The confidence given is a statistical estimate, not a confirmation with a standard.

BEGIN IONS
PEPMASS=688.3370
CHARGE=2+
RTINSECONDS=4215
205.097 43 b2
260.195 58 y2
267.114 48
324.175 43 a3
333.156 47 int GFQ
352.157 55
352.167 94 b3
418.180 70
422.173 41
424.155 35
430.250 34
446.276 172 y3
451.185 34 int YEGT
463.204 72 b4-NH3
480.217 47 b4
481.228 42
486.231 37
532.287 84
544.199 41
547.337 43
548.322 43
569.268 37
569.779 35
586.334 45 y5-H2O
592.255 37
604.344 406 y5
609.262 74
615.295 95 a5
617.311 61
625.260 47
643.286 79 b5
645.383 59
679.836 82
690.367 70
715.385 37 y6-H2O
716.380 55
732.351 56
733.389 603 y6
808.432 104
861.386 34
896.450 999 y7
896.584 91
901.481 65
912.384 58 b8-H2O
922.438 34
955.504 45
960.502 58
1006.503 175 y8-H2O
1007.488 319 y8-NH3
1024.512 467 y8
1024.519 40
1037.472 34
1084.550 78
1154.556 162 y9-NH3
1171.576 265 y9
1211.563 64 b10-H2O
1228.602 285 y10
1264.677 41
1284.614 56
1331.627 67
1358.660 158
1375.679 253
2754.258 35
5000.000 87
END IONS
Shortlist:
* FGFQYEGTWLK	99%
Calculated monoisotopic mass: 1374.6608 Da | Intensity explained: 65% | Bonds covered: 8 of 10 | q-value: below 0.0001 | Measured neutral mass: 1374.659 Da | Residues the ladder does not order: G7-T8, L10-K11

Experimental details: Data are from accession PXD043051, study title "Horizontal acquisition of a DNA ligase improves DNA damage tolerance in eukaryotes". Origin (species): Adineta vaga. Protein cleavage by trypsin. Recorded on timsTOF Pro.